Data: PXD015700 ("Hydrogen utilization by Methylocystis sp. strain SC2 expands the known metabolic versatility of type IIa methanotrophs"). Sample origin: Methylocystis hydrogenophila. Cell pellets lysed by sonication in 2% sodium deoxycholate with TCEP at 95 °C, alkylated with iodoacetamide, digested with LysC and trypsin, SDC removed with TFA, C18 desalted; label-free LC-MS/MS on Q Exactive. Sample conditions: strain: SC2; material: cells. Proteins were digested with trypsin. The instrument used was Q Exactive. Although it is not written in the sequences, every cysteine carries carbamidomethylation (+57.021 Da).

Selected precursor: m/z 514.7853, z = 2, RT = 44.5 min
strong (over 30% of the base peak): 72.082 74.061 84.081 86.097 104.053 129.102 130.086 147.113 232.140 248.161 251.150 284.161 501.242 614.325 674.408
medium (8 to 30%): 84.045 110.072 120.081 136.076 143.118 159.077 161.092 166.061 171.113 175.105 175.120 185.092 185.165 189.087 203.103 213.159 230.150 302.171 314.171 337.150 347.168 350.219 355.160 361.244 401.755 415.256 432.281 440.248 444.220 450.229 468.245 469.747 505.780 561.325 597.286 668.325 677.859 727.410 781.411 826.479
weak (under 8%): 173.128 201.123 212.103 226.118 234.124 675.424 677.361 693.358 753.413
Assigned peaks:
y1 175.120
y2 232.140
y3 347.168
y4 444.220
y5 501.242
y6 614.325
y7 727.410
y8 826.479
b2 203.103
b3 302.171
b4 415.256
b2-H2O 185.092
b3-H2O 284.161
a1 74.061
a2 175.105
precursor-H2O++ 505.780
imm. V 72.082
imm. L/I 86.097
Sequence: TTVLIGPDGR
Confidence: 90%
Modified residues: none | Theoretical neutral mass: 1027.5662 Da | Error: -9.9 ppm | Bond coverage: 8 of 9 | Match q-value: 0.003 | Neutral mass: 1027.556 Da